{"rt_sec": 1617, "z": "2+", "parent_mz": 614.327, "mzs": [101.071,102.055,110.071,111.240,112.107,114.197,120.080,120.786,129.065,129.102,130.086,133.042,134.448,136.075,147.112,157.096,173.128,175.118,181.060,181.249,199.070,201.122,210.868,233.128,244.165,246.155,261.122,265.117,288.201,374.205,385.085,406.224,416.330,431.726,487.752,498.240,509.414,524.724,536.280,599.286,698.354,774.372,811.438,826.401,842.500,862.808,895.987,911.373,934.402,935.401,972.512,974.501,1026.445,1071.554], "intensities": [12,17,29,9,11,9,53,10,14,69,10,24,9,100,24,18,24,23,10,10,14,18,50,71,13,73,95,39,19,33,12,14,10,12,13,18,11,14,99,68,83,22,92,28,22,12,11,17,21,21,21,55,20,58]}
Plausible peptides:
1. GVPYLVTHDAR (confidence 0.99)
Elemental formula: C55H86N16O16; Matched intensity: 63%; Backbone bonds with an ion: 8 of 10; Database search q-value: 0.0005; Protein match: 40S ribosomal protein S4 (LOC116290685, A0A6P8HDA6); Location: 163-173; Measured neutral mass: 1226.639 Da
Annotated peaks: 136.08 [imm(Y)], 536.28 [y9++], 261.12 [int. PY], 811.44 [y7], 698.35 [y6], 246.16 [y2], 233.13 [int. PY-CO], 129.10 [a2], 599.29 [y5], 1071.55 [y9], 974.50 [y8], 374.21 [int. PYL], 110.07 [imm(H)], 173.13 [int. VT-CO], 175.12 [y1], 157.10 [b2], 498.24 [y4], 201.12 [int. VT], 406.22 [y7++], 487.75 [y8++]

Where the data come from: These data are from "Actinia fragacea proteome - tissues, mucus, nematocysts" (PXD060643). The sample was prepared from Actinia fragacea. Proteolytic enzyme: trypsin. Mass spectrometer: Q Exactive HF.